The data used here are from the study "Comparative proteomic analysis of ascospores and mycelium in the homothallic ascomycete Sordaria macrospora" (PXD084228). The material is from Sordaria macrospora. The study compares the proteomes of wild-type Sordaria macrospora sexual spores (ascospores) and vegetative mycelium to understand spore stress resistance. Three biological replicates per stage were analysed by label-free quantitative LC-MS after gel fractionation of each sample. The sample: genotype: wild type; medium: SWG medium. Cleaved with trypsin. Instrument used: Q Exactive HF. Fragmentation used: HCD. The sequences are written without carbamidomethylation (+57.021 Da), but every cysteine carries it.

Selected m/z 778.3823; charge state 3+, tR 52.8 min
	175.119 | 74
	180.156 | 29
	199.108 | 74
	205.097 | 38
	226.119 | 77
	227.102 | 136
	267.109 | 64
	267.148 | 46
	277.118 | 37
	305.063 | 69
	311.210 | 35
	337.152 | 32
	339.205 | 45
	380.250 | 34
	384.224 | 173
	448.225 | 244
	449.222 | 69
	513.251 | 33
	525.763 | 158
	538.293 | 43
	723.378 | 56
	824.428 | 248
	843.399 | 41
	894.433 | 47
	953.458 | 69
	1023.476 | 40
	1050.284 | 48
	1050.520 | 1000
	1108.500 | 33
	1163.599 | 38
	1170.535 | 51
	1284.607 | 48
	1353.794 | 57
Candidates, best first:
1. EHGDKVDIFEIPETGQYTVR (0.90)
PTMs: none
Elemental formula: C103H157N27O35
Mass error: -3.6 ppm
Matched intensity: 65%
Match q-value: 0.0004
Source protein: Fatty acid synthase subunit alpha (SMACR_00841, A0A8S8ZM27)
Taxon: Sordaria macrospora
Measured neutral mass: 2332.125 Da
Order not fixed by the main ion series: E1-H2, G3-I8, F9-E10, G15-Q16, Y17-V19
Identified fragments: 175.119 -> y1 | 199.108 -> PE-CO internal | 227.102 -> PE internal | 267.109 -> b2 | 277.118 -> FE internal | 525.763 -> y9 2+ | 538.293 -> y4 | 723.378 -> y6 | 824.428 -> y7 | 894.433 -> b8 | 953.458 -> y8 | 1023.476 -> b9-H2O | 1050.520 -> y9 | 1163.599 -> y10 | 1170.535 -> b10